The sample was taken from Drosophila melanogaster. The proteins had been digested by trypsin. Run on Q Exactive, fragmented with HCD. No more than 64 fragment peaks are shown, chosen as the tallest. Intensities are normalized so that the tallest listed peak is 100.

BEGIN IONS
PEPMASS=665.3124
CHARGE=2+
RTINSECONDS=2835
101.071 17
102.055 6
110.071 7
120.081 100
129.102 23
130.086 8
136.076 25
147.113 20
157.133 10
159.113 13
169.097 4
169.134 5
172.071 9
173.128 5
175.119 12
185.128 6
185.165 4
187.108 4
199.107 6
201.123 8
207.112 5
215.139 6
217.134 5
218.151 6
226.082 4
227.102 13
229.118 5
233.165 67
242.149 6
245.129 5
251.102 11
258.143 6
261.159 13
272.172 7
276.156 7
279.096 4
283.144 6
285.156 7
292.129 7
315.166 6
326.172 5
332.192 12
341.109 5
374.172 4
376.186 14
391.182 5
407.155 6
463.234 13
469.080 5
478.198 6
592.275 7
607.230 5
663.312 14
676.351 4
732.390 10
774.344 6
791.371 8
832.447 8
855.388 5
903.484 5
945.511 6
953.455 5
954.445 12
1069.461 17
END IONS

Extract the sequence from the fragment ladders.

The precursor appears at m/z 665.3124 with charge 2+; its neutral mass is 1328.610 Da.

y series | from C-terminus | start H2O + H+ (19.018):
y1 147.113: +128.095 = K
y2 218.151: +71.038 = A
y3 332.192: +114.041 = N
y4 463.234: +131.042 = M
y5 592.275: +129.041 = E
y6 663.312: +71.037 = A
y7 791.371: +128.059 = Q
y9 1069.461: +278.090 = a gap that could be D + Y, or F + M, or M + M(+15.99)
From the final y ion to the full peptide (MH+): 260.16 = a gap that could be F + L/I

b ions, from the N-terminus, starting at a proton (1.007):
b2 261.159: +260.152 = a gap that could be F + L/I
b3 376.186: +115.027 = D

Given the precursor mass, the b ion at 376.186 and the y ion at 791.371 break bonds that are 163.07 apart: Y

Result: [260.152]DYQAEMNAK, incomplete where a mass is shown.

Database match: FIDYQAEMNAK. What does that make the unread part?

FI weighs 260.152, for the gap of 260.152.
Peptide mass: 1328.607 Da (calculated).

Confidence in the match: 0.99
Fragment matches: {"Imm-Q": 101.07, "Imm-E": 102.06, "Imm-F": 120.08, "y1-H2O": 129.10, "y1-NH3": 130.09, "Imm-Y": 136.08, "y1": 147.11, "y2-NH3": 201.12, "y2": 218.15, "internal ID": 229.12, "a2": 233.17, "internal DY-CO": 251.10, "b2": 261.16, "internal DY": 279.10, "internal YQ": 292.13, "y3-NH3": 315.17, "y3": 332.19, "b3": 376.19, "internal DYQ": 407.16, "y4": 463.23, "y5": 592.28, "y6": 663.31, "y7-NH3": 774.34, "y7": 791.37, "y9": 1069.46}